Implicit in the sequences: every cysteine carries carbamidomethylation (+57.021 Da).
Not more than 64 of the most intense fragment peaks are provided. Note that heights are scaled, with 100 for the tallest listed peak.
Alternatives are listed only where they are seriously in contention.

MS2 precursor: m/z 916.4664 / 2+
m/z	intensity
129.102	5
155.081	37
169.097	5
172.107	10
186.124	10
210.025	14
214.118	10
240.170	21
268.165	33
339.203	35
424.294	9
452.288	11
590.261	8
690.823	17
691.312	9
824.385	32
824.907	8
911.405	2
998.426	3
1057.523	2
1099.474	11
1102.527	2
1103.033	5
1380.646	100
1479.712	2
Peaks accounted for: y8 998.426; y9 +T 1099.474; y12 +PAL 1380.646; y12^2 690.823; b4 339.203; b5 +I 452.288; y1-H2O 129.102; a5 424.294; int PG 155.081; int PA 169.097; int LPG 268.165
Candidate: ALPGIPALTSSPCQYEK, very likely, 90%
PTMs: only the fixed ones | Formula: C81H130N20O26S | Cleavages seen: 4 of 16 | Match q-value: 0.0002 | Source protein: Signal transduction protein (PP_5311, Q88C72) | Location: 97-113 | Protein's organism: Pseudomonas putida | Precursor neutral mass: 1830.918 Da | Stretches of unproven order: A1-G4, P6-L8, S10-K17

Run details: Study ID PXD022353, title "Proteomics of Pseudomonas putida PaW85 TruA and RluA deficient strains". Sample source (organism): Pseudomonas putida KT2440. Experimental condition: strain: PaW85 (KT2440 isogenic); material: whole cells; genotype: rluA deletion; medium: M9 glucose + casamino acids; time: mid-log phase. Digestion protease: trypsin. Data acquired on LTQ Orbitrap XL.